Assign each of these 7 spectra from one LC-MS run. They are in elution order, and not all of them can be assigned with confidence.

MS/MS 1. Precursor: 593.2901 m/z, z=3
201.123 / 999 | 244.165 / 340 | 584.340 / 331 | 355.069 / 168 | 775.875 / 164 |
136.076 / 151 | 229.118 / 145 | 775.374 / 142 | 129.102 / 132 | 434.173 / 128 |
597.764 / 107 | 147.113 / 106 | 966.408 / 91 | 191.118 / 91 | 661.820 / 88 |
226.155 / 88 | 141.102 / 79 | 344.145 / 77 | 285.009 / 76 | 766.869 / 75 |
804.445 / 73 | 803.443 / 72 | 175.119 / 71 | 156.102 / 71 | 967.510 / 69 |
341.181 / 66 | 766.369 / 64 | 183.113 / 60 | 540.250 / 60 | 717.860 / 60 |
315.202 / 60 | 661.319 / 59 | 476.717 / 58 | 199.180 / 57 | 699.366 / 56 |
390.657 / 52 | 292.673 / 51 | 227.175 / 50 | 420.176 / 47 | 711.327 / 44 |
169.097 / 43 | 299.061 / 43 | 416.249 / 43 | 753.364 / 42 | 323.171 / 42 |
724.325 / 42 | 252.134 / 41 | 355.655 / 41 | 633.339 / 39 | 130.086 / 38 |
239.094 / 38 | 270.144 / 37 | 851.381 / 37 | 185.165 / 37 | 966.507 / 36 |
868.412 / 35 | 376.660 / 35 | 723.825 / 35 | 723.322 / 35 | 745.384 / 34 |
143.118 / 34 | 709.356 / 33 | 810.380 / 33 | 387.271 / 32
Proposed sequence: VGAN[Deamidated]VQQVAM[Oxidation]AMGRDGR as its M+1 isotope
Chance of being right: 15%
Alternative assignments: VPDTYM[Oxidation]KYFEMIPK (15%); VGANVQQVAM[Oxidation]AMGRDGR as its M+2 isotope (10%); VGANVQQVAMAM[Oxidation]GRDGR as its M+2 isotope (5%)
Peak annotations for the first candidate:
- y14(2+) 13C, 775.875
- y14(2+), 775.374
- a2, 129.102
- y14-H2O(2+) 13C, 766.869
- y1, 175.119
- y14-H2O(2+), 766.369
- y10(2+), 540.250
- y13(2+), 717.860
- y4(2+), 252.134

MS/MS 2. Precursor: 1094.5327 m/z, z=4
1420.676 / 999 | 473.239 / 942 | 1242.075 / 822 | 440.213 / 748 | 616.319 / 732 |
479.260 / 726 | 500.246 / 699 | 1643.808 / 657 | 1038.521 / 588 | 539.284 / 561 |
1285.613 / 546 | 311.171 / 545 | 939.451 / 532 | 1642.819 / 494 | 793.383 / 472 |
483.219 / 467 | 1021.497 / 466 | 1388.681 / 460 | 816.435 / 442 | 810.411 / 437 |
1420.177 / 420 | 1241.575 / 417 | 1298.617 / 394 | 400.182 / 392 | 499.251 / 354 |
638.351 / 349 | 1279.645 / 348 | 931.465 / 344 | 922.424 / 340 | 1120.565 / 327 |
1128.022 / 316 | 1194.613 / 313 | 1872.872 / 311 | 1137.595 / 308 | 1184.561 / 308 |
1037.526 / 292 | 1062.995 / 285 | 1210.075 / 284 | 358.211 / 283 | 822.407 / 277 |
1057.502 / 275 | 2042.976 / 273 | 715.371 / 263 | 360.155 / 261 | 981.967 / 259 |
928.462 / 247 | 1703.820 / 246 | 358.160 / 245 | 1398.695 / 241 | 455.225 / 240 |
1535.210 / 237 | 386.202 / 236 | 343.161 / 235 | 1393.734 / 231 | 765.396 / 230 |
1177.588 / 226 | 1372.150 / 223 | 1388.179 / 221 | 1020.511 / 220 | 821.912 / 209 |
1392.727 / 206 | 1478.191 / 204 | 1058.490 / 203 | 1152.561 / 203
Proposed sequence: ASLNNPNVEVVGINDPFIDLEYM[Oxidation]QYMLK[Carbamidomethyl]YDTVHGQFK
Chance of being right: 20%
Alternative assignments: ASLNNPNVEVVGINDPFIDLEYMQYM[Oxidation]LK[Carbamidomethyl]YDTVHGQFK (15%)
Peak annotations for the first candidate:
- y22(2+) 13C, 1420.676
- internal DPFI, 473.239
- y19(2+) 13C, 1242.075
- internal PNVE, 440.213
- y5, 616.319
- y4, 479.260
- b5, 500.246
- b10, 1038.521
- internal PNVEV, 539.284
- internal PNV, 311.171
- b9, 939.451
- b8-NH3, 793.383
- b5-NH3, 483.219
- b10-NH3, 1021.497
- y22-CH4SO(2+) 13C, 1388.681
- y7, 816.435
- b8, 810.411
- y22(2+), 1420.177
- y19(2+), 1241.575
- internal GIND, 400.182
- internal PNVEVV, 638.351
- y10, 1279.645
- y8, 931.465
- b9-NH3, 922.424
- b11-NH3, 1120.565
- b12, 1194.613
- b11, 1137.595
- y16(2+), 1062.995
- a4, 358.211
- internal PFIDLE, 715.371
- internal DPF, 360.155
- internal DLE, 358.160
- b4, 386.202
- internal NVE, 343.161
- y11 13C, 1393.734
- b12-NH3, 1177.588
- y22-CH4SO(2+), 1388.179
- b10-H2O, 1020.511
- y11, 1392.727

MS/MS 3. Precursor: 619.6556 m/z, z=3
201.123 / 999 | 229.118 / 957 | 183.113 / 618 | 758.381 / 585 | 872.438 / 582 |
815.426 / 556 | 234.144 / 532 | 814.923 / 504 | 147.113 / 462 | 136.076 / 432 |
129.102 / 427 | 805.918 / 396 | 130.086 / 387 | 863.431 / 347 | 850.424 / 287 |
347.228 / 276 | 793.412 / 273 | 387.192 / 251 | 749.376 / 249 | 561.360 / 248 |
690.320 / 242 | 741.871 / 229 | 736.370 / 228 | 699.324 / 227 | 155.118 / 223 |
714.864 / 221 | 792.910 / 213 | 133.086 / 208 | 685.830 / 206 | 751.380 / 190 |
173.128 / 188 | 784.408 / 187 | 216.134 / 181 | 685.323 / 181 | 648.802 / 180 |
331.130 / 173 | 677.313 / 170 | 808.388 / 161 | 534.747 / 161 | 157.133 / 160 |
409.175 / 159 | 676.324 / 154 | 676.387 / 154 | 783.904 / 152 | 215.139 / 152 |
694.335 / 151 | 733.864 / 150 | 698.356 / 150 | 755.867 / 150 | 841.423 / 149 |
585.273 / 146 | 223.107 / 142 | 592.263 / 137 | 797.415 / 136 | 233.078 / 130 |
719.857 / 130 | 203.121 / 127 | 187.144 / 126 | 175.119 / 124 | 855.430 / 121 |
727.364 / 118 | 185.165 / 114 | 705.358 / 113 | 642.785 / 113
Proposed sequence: LDLSSNSITVIDTILSK with a calcium ion in place of two protons (+37.947 Da); the site is not settled
Chance of being right: 90%
Alternative assignments: -
Peak annotations:
- a2, 201.123
- b2, 229.118
- y14(2+), 758.381
- y16(2+), 872.438
- y15(2+) 13C, 815.426
- y2, 234.144
- y15(2+), 814.923
- y1, 147.113
- y1-H2O, 129.102
- y15-H2O(2+), 805.918
- y1-NH3, 130.086
- y16-H2O(2+), 863.431
- y3, 347.228
- y14-H2O(2+), 749.376
- y5, 561.360
- b7-H2O, 699.324
- y13(2+), 714.864
- y2-H2O, 216.134
- internal IT, 215.139
- internal IT-CO, 187.144

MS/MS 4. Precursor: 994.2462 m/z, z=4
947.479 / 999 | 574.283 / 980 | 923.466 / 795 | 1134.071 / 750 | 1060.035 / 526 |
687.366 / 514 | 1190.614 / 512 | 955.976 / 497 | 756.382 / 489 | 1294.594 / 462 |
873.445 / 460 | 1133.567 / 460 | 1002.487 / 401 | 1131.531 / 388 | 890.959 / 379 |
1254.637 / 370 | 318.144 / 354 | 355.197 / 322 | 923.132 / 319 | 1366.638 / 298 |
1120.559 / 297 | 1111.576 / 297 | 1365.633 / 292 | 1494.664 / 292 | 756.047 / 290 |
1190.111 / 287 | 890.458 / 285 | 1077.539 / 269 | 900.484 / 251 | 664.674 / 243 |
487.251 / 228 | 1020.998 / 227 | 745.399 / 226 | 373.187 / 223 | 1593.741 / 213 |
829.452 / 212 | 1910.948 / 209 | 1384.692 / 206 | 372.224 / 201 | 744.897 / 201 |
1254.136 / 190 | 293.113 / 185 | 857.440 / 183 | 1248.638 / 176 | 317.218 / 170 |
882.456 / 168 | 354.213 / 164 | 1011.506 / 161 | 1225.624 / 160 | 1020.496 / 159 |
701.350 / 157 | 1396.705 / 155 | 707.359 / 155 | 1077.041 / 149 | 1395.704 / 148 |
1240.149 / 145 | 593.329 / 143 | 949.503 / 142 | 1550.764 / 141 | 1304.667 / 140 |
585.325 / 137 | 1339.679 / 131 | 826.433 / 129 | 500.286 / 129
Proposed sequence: KLDIDMIAPSHGPIYQNPDFIIEAYEEWISDQPK as its M+1 isotope
Chance of being right: 99%
Alternative assignments: -
PTMs: none
Peak annotations:
- b17(2+), 947.479
- y5, 574.283
- y6, 687.366
- y10, 1294.594
- y7, 873.445
- y8, 1002.487
- y9, 1131.531
- b16(2+) 13C, 890.959
- y3-NH3, 355.197
- y11 13C, 1366.638
- y11, 1365.633
- y12, 1494.664
- b16(2+), 890.458
- b8, 900.484
- y4, 487.251
- b14(2+) 13C, 745.399
- b7, 829.452
- y3, 372.224
- b14(2+), 744.897
- y3-H2O, 354.213
- b27(2+), 1550.764
- b23(2+), 1304.667
- b5, 585.325
- b15(2+), 826.433

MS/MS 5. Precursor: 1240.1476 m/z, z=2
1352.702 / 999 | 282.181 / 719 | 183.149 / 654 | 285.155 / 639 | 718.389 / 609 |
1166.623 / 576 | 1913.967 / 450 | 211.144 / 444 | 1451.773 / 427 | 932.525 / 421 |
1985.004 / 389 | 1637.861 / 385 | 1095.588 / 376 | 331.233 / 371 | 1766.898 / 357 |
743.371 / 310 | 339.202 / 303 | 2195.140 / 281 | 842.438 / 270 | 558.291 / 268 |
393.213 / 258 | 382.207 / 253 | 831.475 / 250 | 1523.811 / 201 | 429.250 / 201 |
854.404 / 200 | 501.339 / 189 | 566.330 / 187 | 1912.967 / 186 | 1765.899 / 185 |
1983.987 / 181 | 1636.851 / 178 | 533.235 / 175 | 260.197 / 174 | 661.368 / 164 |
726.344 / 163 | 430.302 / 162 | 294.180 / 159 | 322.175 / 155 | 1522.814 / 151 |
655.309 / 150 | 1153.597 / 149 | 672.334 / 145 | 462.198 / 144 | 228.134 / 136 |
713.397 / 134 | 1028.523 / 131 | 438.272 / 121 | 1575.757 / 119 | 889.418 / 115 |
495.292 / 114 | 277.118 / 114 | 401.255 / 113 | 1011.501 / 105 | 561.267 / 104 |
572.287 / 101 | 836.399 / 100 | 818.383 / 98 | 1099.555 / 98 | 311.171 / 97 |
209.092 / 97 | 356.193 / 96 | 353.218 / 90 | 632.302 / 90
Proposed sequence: GVQPIAFENAVWAYTLGC[Carbamidomethyl]AVALK as its M+1 isotope
Chance of being right: 99%
Alternative assignments: -
PTMs: carbamidomethylation on C18
Peak annotations:
- y12, 1352.702
- internal PIA, 282.181
- internal PI-CO, 183.149
- b3, 285.155
- y7, 718.389
- y11, 1166.623
- y17 13C, 1913.967
- internal PI, 211.144
- y13, 1451.773
- y9, 932.525
- y18 13C, 1985.004
- y15 13C, 1637.861
- y10, 1095.588
- y3, 331.233
- y16 13C, 1766.898
- internal QPI, 339.202
- b8, 842.438
- internal PIAFE, 558.291
- b4, 382.207
- y8, 831.475
- y14 13C, 1523.811
- internal PIAF, 429.250
- y5, 501.339
- b6, 566.330
- y17, 1912.967
- y16, 1765.899
- y18, 1983.987
- y15, 1636.851
- y2, 260.197
- y6, 661.368
- y4, 430.302
- y14, 1522.814
- internal PIAFEN, 672.334
- internal AFEN, 462.198
- internal VQ, 228.134
- b7, 713.397
- internal VQPI, 438.272
- b5, 495.292
- internal FE, 277.118

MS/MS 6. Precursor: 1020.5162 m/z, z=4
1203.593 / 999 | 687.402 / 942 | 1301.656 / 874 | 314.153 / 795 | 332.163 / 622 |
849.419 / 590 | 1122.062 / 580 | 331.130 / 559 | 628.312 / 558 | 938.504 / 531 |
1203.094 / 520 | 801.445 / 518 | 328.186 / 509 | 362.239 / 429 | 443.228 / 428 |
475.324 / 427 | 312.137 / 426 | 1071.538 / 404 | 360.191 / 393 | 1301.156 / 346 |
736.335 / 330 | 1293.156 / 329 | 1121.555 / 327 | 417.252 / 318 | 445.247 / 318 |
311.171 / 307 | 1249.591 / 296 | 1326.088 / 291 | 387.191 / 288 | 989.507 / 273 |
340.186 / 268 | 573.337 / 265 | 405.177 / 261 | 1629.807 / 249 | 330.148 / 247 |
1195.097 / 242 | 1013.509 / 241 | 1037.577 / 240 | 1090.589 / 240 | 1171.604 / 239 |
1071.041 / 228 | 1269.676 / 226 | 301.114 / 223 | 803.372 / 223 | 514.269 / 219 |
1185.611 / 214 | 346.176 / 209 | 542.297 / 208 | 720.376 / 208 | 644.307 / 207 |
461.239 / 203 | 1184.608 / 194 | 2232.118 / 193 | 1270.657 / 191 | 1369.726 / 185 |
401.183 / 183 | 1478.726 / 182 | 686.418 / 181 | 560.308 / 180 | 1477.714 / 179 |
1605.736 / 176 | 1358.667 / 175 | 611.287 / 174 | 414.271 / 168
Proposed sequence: ISMIFQEPMTALNPVYTVGDQIMEAIM[Oxidation]VHNPDISKK as its M+2 isotope
Chance of being right: 45%
Alternative assignments: ISMIFQEPMTALN[Deamidated]PVYTVGDQIMEAIM[Oxidation]VHNPDISKK as its M+1 isotope (40%)
Peak annotations for the first candidate:
- y21(2+) 13C, 1203.593
- y6, 687.402
- y23(2+) 13C, 1301.656
- b3-H2O, 314.153
- b3, 332.163
- b7, 849.419
- y20(2+) 13C, 1122.062
- internal PMTALN, 628.312
- y8, 938.504
- y21(2+), 1203.094
- y7, 801.445
- y3, 362.239
- y4, 475.324
- internal PMT-H2O, 312.137
- y19(2+) 13C, 1071.538
- internal PVY, 360.191
- y23(2+), 1301.156
- y20(2+), 1121.555
- a4, 417.252
- b4, 445.247
- internal NPV, 311.171
- b11, 1249.591
- internal FQE, 405.177
- internal PMT, 330.148
- y9, 1037.577
- y19(2+), 1071.041
- internal GDQ, 301.114
- internal PMTAL, 514.269
- y10 13C, 1185.611
- b6, 720.376
- y8-NH3(2+), 461.239
- y10, 1184.608
- internal PMTA, 401.183
- internal PVYTV, 560.308

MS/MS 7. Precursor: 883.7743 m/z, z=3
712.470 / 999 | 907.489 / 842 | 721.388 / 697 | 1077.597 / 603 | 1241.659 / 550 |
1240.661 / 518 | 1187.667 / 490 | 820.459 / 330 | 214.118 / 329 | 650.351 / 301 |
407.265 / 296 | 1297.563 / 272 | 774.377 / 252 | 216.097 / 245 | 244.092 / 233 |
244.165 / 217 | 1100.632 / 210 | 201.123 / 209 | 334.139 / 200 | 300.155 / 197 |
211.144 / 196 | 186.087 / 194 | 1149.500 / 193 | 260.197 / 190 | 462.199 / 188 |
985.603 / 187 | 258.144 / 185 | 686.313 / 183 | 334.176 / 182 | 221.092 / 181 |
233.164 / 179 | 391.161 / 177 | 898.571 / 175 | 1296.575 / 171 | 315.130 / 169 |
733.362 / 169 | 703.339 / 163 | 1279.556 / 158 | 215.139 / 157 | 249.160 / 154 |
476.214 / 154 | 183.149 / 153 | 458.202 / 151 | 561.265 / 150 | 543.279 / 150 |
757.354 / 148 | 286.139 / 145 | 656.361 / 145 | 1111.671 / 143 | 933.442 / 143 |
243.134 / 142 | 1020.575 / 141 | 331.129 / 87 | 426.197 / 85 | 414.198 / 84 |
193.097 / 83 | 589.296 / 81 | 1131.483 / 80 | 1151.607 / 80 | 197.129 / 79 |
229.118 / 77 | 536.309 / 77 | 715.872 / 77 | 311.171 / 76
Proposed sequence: AAAFDLNAAC[Carbamidomethyl]SGFIYGLSVANQ[Deamidated]FIK
Chance of being right: 95%
Alternative assignments: -
PTMs: carbamidomethylation on C10 and deamidation on Q22
Mass error: +2.5 ppm
Peak annotations:
- y8, 907.489
- y6, 721.388
- y10, 1077.597
- y11 13C, 1241.659
- y11, 1240.661
- y7, 820.459
- b3, 214.118
- y5, 650.351
- y3, 407.265
- b8, 774.377
- internal NQ[Deamidated]-CO, 216.097
- internal NQ[Deamidated], 244.092
- internal LS, 201.123
- internal AFD, 334.139
- internal NA, 186.087
- b12, 1149.500
- y2, 260.197
- internal ANQ[Deamidated]F, 462.199
- internal GLS, 258.144
- b7-NH3, 686.313
- internal IYG, 334.176
- internal YG, 221.092
- internal NQ[Deamidated]F, 391.161
- b13, 1296.575
- internal ANQ[Deamidated], 315.130
- b7, 703.339
- b13-NH3, 1279.556
- b5, 476.214
- b5-H2O, 458.202
- b8-NH3, 757.354
- y9, 1020.575
- internal DLNA, 414.198
- internal YG-CO, 193.097
- b6, 589.296
- b12-H2O, 1131.483
- internal DL, 229.118
- y4, 536.309

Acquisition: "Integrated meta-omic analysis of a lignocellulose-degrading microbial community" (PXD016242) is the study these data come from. Sample details: organism: SEM1b microbial consortium (Ruminiclostridium thermocellum, Coprothermobacter proteolyticus, Methanothermobacter thermautotrophicus and others); material: cells from culture; medium: spruce cellulose medium; time: 13 h. The peptides come from proteins digested with trypsin. Which instrument and fragmentation? Q Exactive and HCD.